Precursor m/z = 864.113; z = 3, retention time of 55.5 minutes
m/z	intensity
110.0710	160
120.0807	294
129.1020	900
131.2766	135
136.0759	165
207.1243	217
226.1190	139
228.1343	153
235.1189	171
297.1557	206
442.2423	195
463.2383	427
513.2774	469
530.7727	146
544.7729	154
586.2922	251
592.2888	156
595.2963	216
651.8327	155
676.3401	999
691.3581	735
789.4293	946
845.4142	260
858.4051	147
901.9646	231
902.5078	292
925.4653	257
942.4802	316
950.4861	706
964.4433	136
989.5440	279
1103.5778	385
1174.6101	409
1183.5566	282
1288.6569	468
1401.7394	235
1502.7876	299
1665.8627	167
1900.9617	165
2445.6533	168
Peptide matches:
#1 KNAMFVPHYTLNANSIIYALN[Ammonia-loss]GR - 70%
#2 something else - 30%
Matched peaks: 676.3401: y6, 789.4293: y7, 691.3581: b6, 950.4861: y17++, 513.2774: y5, 1288.6569: y12, 463.2383: b8++, 1174.6101: y11, 1103.5778: y10, 1502.7876: y14, 120.0807: imm. F, 902.5078: y8, 989.5440: y9, 925.4653: b8, 586.2922: b10-H2O++, 1401.7394: y13, 901.9646: y16++, 207.1243: int(PH-CO), 595.2963: b10++, 297.1557: b3-NH3, 442.2423: y4, 235.1189: int(PH), 1665.8627: y15, 136.0759: imm. Y, 110.0710: imm. H, 592.2888: b5, 651.8327: b11++, 544.7729: b9++, 228.1343: int(LN), 226.1190: b2-NH3

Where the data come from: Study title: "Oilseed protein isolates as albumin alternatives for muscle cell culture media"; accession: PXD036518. Sample conditions: organism: Glycine max; material: soybean protein isolate; extract: alkaline extraction, acid precipitation, soluble at pH 7.2, ultrafiltration 3 kDa. The protease used was trypsin. Note that the data were acquired on Orbitrap Exploris 480 with HCD fragmentation.